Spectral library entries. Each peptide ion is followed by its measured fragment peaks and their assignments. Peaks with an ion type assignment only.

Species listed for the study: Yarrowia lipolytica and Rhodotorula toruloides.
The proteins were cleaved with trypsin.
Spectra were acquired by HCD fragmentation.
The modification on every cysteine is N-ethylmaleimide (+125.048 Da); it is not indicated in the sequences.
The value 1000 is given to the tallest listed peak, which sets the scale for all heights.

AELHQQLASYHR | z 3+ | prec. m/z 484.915
110.070;563 [immonium H]
136.075;785 [immonium Y]
173.090;302 [a2]
175.118;634 [y1]
562.270;1000 [y4]
570.286;523 [y9(2+)]
633.309;828 [y5]
691.341;522 [y11(2+)]
707.343;537 [b6]
Certainty: 99%